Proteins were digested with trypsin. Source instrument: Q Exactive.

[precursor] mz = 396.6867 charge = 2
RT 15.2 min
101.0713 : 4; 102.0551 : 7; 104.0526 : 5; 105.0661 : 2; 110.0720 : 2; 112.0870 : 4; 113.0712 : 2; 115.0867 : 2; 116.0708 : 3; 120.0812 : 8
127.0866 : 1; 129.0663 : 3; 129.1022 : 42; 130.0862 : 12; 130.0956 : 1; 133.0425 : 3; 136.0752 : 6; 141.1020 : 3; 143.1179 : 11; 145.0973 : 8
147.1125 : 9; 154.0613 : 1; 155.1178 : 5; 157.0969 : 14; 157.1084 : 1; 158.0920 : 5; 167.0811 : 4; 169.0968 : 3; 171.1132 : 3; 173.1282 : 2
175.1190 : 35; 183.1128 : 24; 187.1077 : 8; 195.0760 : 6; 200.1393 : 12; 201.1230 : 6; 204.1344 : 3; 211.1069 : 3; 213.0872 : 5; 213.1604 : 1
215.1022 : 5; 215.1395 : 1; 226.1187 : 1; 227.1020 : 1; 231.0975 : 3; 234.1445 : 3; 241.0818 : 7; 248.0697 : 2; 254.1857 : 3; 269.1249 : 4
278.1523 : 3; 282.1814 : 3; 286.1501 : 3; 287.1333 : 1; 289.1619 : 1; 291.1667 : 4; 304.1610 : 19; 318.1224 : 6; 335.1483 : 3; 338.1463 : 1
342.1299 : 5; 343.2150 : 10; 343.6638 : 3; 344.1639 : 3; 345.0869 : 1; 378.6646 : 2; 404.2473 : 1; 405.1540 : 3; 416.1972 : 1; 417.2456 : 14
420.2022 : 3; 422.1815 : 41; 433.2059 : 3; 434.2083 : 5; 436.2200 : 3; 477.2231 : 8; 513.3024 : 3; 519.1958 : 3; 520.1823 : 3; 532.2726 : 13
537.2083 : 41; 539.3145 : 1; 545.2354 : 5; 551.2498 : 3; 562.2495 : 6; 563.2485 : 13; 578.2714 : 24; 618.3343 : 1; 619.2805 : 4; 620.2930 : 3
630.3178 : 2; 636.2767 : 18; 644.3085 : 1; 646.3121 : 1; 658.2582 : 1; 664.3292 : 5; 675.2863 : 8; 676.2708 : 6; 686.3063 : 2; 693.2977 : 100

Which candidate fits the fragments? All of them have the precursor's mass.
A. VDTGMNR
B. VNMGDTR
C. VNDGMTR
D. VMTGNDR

Chosen: A (VDTGMNR). Matched b and y ions per candidate: 7 for A, 2 for B, 2 for C and 3 for D.

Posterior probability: 0.99
Matched peaks: 175.1190 [y1], 289.1619 [y2], 420.2022 [y3], 477.2231 [y4], 578.2714 [y5], 693.2977 [y6], 215.1022 [b2], 157.1084 [y1-18], 158.0920 [y1-17], 675.2863 [y6-18], 676.2708 [y6-17], 338.1463 [y6-18^2], 187.1077 [a2], 104.0526 [imm(M)], 112.0870 [imm(R-17)]